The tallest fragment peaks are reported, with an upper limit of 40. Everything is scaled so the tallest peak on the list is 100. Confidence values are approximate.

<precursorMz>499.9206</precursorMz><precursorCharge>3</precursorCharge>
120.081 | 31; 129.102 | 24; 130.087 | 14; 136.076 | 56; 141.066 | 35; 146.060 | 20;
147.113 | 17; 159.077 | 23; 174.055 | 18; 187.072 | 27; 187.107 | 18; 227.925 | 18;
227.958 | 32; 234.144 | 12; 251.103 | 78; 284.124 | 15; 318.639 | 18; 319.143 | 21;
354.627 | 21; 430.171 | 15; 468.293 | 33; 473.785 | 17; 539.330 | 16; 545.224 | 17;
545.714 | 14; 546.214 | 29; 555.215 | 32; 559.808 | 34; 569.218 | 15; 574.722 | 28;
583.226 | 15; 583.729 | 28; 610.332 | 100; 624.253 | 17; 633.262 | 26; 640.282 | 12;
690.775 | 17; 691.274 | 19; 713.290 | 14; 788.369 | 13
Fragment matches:
m/z 473.785: y8(2+)
m/z 559.808: y10(2+) +GD
m/z 610.332: y11(2+) +T
m/z 691.274: b6-17
m/z 251.103: a2
m/z 319.143: internal NFG
m/z 120.081: imm(F)
m/z 136.076: imm(Y)
Sequences that fit: {"N(+0.98)YTGDRLNFGLAR": "45%"}
Precursor neutral mass: 1496.740 Da

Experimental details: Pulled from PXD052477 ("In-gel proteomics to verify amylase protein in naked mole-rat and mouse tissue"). The study's record names Mus musculus and Heterocephalus glaber. Digest: trypsin. Data were collected with HCD fragmentation on Orbitrap Exploris 480.